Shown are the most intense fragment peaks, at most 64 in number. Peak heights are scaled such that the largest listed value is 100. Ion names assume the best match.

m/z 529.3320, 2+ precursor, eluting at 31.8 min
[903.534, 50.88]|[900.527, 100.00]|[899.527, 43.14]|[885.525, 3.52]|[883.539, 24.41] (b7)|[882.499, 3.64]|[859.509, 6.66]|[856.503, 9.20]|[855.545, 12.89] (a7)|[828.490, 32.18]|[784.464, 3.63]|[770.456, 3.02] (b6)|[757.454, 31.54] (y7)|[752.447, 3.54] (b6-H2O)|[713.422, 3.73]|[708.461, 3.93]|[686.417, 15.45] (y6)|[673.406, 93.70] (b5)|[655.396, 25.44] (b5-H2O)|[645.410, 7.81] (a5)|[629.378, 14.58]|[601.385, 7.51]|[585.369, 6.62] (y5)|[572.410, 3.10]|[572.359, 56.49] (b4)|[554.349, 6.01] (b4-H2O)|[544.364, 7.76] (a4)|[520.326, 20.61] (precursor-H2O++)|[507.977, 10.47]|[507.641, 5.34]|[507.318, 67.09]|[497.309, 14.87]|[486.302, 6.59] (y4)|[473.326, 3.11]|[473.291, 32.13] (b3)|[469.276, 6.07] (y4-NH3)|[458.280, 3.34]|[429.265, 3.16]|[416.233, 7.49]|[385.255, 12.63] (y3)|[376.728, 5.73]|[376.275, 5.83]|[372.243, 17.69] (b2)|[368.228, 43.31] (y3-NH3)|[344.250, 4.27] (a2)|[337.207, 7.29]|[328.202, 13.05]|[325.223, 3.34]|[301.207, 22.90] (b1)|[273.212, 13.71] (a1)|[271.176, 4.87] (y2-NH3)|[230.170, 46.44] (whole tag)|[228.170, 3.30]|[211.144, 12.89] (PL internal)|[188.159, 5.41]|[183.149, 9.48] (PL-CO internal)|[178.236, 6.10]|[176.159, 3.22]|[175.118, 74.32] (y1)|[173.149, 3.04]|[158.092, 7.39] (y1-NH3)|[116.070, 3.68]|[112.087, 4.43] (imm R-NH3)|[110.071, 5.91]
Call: (tmt)-AATVTPLR
Probability correct: 99%
Alternative assignments: none in contention
Mods: a TMT 6/10/11-plex tag on the N-terminus
Precursor error: +0.0 ppm
From protein: proton-translocating NAD(P)(+) transhydrogenase (NNT, A0ABI7ZK95)
Residues: 465-472
Organism: Felis catus
Stretches of unproven order: none

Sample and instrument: Species sampled: Felis catus. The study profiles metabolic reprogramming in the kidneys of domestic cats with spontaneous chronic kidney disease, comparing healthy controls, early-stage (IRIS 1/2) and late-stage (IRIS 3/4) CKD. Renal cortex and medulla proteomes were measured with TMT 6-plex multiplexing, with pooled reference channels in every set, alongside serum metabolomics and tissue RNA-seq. Conditions of this sample: material: kidney cortex. Proteolysis: trypsin. Acquired on Orbitrap Fusion Lumos.